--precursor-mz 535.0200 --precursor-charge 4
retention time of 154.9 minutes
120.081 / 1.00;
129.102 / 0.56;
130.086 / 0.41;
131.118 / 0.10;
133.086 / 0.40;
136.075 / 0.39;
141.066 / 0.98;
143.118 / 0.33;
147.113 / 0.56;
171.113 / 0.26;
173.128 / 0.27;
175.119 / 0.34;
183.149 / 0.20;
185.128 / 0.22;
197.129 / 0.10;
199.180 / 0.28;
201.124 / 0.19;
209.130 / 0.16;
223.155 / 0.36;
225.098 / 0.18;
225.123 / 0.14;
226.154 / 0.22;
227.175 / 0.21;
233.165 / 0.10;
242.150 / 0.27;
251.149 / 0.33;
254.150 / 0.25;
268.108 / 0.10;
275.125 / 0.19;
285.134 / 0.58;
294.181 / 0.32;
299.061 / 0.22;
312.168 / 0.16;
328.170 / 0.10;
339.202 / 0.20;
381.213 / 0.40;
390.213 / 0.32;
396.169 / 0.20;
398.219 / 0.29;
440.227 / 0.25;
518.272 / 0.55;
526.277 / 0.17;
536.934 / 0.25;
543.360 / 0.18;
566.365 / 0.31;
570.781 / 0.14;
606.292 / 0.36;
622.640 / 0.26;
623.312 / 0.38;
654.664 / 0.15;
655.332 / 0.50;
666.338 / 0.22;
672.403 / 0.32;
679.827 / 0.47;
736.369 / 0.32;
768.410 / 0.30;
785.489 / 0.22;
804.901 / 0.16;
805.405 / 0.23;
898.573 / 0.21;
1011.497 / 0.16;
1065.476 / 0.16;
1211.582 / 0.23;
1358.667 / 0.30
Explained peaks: 147.113 y1 +K; 294.181 y2 +F; 381.213 y3 +S; 518.272 y4 +H; 655.332 y5 +H; 328.170 y5^2+; 768.410 y6 +L; 1011.497 y8 +DQ; 570.781 y9^2+ +E; 1211.582 y10 +A; 606.292 y10^2+; 1358.667 y11 +F; 679.827 y11^2+; 736.369 y12^2+ +I; 804.901 y13^2+ +H; 536.934 y13^3+; 141.066 b1 +[+43.0058]-P; 254.150 b2 +L; 666.338 b5 +QFH; 390.213 b6^2+ +I; 129.102 y1-H2O; 130.086 y1-NH3; 440.227 y7-NH3^2+; 226.154 a2; 223.155 int(HI-CO); 225.098 int(HS); 242.150 int(LQ); 251.149 int(HI); 275.125 int(HH); 285.134 int(FH); 398.219 int(FHI); 526.277 int(LQFH); 120.081 imm(F); 805.405 y13^2+ 13C
Match: [+43.0058]-PLQFHIFAEDQLHHSFK, firm, 99%
Molecular formula: C100H141N27O26 | Monoisotopic mass: 2136.0541 Da | Precursor mass error: -1.5 ppm

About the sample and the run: Organism: Homo sapiens. Recorded for this sample: run type: fraction series; strain: HEK293; material: cells; dose: 250 µg peptide; fraction: 05. enzyme=trypsin. Fragment ions were generated by HCD.